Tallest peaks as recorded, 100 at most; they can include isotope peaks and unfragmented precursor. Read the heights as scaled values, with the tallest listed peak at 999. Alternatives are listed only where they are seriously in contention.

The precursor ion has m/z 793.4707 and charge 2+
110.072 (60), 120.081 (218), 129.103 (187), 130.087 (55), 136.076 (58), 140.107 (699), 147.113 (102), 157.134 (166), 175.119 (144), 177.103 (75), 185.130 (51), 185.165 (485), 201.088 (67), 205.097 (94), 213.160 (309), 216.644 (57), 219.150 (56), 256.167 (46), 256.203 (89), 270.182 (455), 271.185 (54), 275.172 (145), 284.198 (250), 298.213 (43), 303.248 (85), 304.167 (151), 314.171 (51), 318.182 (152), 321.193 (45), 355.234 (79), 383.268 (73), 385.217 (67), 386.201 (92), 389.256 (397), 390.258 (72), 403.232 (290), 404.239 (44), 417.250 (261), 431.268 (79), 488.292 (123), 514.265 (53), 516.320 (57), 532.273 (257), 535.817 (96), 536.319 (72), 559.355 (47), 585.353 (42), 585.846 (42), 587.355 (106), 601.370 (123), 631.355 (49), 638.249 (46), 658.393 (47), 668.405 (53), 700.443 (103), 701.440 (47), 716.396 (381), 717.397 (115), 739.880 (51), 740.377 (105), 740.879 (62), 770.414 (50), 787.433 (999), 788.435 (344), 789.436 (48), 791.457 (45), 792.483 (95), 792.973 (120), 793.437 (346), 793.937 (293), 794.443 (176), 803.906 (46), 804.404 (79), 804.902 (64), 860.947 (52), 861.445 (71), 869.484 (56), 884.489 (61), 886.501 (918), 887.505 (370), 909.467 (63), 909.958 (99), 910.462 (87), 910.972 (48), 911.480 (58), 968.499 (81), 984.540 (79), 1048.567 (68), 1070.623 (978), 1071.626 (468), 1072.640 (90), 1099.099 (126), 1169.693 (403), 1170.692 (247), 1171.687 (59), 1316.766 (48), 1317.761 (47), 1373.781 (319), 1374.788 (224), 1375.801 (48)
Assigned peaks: {"147.113": "y1 +K", "275.172": "y3 +GA", "403.232": "y4 +Q", "532.273": "y5 +E", "716.396": "y6 +K[+56.0262]", "787.433": "y7 +A", "886.501": "y8 +V", "1070.623": "y9 +K[+56.0262]", "535.817": "y9(2+)", "1169.693": "y10 +V", "585.353": "y10(2+)", "1316.766": "y11 +F", "1373.781": "y12 +G", "213.160": "b2 +VL", "270.182": "b3 +G", "417.250": "b4 +F", "516.320": "b5 +V", "700.443": "b6 +K[+56.0262]", "129.103": "y1-H2O", "130.087": "y1-NH3", "386.201": "y4-NH3", "514.265": "y5-H2O", "385.217": "y7-H2O(2+)", "869.484": "y8-NH3", "185.165": "a2", "389.256": "a4", "177.103": "int(GF-CO)", "205.097": "int(GF)", "256.167": "int(AK[+56.0262])", "256.203": "int(VK[+56.0262]-CO)", "284.198": "int(VK[+56.0262])", "304.167": "int(GFV)", "314.171": "int(K[+56.0262]E)", "318.182": "int(LGF)", "355.234": "int(K[+56.0262]VA)", "383.268": "int(VK[+56.0262]V)", "431.268": "int(FVK[+56.0262])", "488.292": "int(GFVK[+56.0262])", "120.081": "F immonium", "271.185": "b3+i", "390.258": "a4+i", "404.239": "y4+i", "536.319": "y9(2+)+i", "717.397": "y6+i", "788.435": "y7+i", "789.436": "y7+2i", "887.505": "y8+i", "1071.626": "y9+i", "1170.692": "y10+i", "1171.687": "y10+2i", "1317.761": "y11+i", "1374.788": "y12+i", "1375.801": "y12+2i"}
Possible identities:
* VLGFVK[+56.0262]VAK[+56.0262]EQGAK (90%)
Mods: propionylation on K6 and propionylation on K9
Monoisotopic mass: 1584.9239 Da
Precursor error: +1.8 ppm
Bond coverage: 11 of 13
Protein: 4-trimethylaminobutyraldehyde dehydrogenase (ALDH9A1, P49189)
Protein's organism: Homo sapiens
Observed mass: 1584.927 Da
Order taken from the database: V1-L2, G12-A13

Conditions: Organism(s): Homo sapiens. Sample conditions: strain: U2OS; material: cells (histone gel bands from total extract). Proteins were proteolysed with trypsin. The peptide ions were fragmented by HCD; the mass spectrometer was Q Exactive HF.